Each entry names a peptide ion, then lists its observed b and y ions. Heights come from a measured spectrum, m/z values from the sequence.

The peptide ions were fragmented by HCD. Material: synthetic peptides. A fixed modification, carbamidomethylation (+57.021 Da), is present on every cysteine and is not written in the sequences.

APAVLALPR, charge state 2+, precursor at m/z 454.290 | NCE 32
169.097/72 [b(2)], 175.119/5 [y(1)],
240.134/36 [b(3)], 272.172/12 [y(2)],
339.203/12 [b(4)], 385.256/13 [y(3)],
418.771/20 [y(8)++], 452.287/4 [b(5)],
456.293/59 [y(4)], 569.377/100 [y(5)],
668.445/59 [y(6)], 739.482/76 [y(7)],
836.535/6 [y(8)]

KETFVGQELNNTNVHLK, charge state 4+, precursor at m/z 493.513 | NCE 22
147.113/5 [y(1)], 258.145/18 [b(2)],
260.197/5 [y(2)], 303.168/10 [b(5)++],
331.679/8 [b(6)++], 356.211/2 [y(6)++],
359.193/5 [b(3)], 395.708/5 [b(7)++],
397.256/5 [y(3)], 413.233/2 [y(7)++],
437.233/8 [y(11)+++], 456.241/18 [y(12)+++],
460.230/10 [b(8)++], 470.254/27 [y(8)++],
489.263/22 [y(13)+++], 496.324/2 [y(4)],
506.261/100 [b(4)], 526.796/45 [y(9)++],
571.285/8 [b(15)+++], 571.969/22 [y(15)+++],
573.793/38 [b(10)++], 591.317/73 [y(10)++],
605.329/58 [b(5)], 610.367/5 [y(5)],
655.347/22 [y(11)++], 662.351/20 [b(6)],
683.857/67 [y(12)++], 711.415/5 [y(6)],
790.409/8 [b(7)], 825.458/5 [y(7)],
919.452/8 [b(8)], 939.501/5 [y(8)]

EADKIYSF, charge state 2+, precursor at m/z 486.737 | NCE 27
166.086/100 [y(1)], 201.087/5 [b(2)],
253.118/64 [y(2)], 416.182/7 [y(3)],
444.209/3 [b(4)], 557.293/4 [b(5)],
657.361/3 [y(5)], 720.356/8 [b(6)],
772.388/25 [y(6)], 807.388/11 [b(7)],
843.425/3 [y(7)]

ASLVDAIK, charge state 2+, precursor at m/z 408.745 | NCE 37
147.113/100 [y(1)], 159.076/55 [b(2)],
260.197/66 [y(2)], 272.160/11 [b(3)],
273.168/1 [y(5)++], 331.234/69 [y(3)],
371.229/40 [b(4)], 446.261/90 [y(4)],
486.256/15 [b(5)], 545.329/96 [y(5)],
658.413/23 [y(6)], 745.445/14 [y(7)]

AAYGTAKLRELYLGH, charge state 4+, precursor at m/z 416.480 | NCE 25
143.081/9 [b(2)], 156.077/7 [y(1)],
213.098/3 [y(2)], 434.251/3 [y(11)+++],
453.258/13 [y(12)+++], 500.782/2 [y(8)++],
507.612/100 [y(13)+++], 531.291/50 [b(10)++],
564.830/2 [y(9)++], 600.348/4 [y(10)++],
650.872/4 [y(11)++], 679.383/16 [y(12)++],
760.915/1 [y(13)++]

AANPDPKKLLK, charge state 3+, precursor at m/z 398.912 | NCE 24
143.081/24 [b(2)], 147.113/5 [y(1)],
257.124/13 [b(3)], 260.197/2 [y(2)],
363.765/82 [y(6)++], 373.281/2 [y(3)],
421.279/3 [y(7)++], 469.204/7 [b(5)],
469.805/56 [y(8)++], 501.376/4 [y(4)],
526.827/100 [y(9)++], 562.345/40 [y(10)++],
629.471/3 [y(5)], 726.524/16 [y(6)],
841.551/3 [y(7)], 938.603/3 [y(8)]

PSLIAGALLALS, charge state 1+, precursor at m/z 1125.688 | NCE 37
185.092/46 [b(2)], 219.134/3 [y(2)],
298.176/100 [b(3)], 411.260/36 [b(4)],
482.297/18 [b(5)], 539.319/15 [b(6)],
610.356/39 [b(7)], 723.440/14 [b(8)],
836.524/2 [b(9)]

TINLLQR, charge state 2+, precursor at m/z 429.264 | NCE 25
175.119/3 [y(1)], 215.139/19 [b(2)],
303.178/4 [y(2)], 329.182/7 [b(3)],
378.740/2 [y(6)++], 416.262/13 [y(3)],
442.266/2 [b(4)], 529.346/11 [y(4)],
643.389/100 [y(5)], 756.473/2 [y(6)]